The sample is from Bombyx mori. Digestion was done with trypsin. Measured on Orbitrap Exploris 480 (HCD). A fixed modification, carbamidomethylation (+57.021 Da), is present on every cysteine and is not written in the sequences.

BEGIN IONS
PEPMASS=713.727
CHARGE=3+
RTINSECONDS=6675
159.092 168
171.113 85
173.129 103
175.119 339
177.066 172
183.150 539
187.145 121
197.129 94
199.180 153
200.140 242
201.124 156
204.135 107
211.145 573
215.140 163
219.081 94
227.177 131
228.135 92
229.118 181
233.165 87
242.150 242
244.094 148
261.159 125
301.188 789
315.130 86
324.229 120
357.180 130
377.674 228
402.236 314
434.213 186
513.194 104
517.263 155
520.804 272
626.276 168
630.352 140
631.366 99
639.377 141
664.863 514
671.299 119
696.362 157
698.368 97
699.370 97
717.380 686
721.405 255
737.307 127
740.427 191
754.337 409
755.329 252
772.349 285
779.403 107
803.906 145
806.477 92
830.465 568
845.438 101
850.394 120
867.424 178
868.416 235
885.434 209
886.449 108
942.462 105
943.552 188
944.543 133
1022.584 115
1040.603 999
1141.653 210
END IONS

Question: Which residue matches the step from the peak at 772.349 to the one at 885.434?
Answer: The gap amounts to 113.085; the matching residue is leucine or isoleucine (L/I) at residue mass 113.084.

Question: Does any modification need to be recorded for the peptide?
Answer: No modification to report.

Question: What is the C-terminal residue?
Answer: K, lysine.

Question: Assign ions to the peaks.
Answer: y2 204.135, y3 301.188, y4 402.236, y5 517.263, y6 630.352, y7 717.380, y8 830.465, y9 943.552, y10 1040.603, y10 2+ 520.804, y11 1141.653, b2 242.150, b3 357.180, b6 671.299, b7 772.349, b8 885.434, y7-H2O 699.370, y10-H2O 1022.584, b7-H2O 754.337, b7-NH3 755.329, b8-H2O 867.424, b8-NH3 868.416, internal-IS-CO 173.129, internal-PL-CO 183.150, internal-TI-CO 187.145, internal-TI-H2O 197.129, internal-IL-CO 199.180, internal-IS 201.124, internal-PL 211.145, internal-TI 215.140, internal-IL 227.177, internal-LD 229.118, internal-QD 244.094, internal-QDA 315.130, internal-PLI 324.229, internal-PLISLD 639.377

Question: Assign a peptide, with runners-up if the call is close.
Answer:
1. IQDANETILTPLISLDTPGK [99%]

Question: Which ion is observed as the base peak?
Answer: The m/z 1040.603 peak is y10, meaning the last 10 residues (PLISLDTPGK), charge 1+.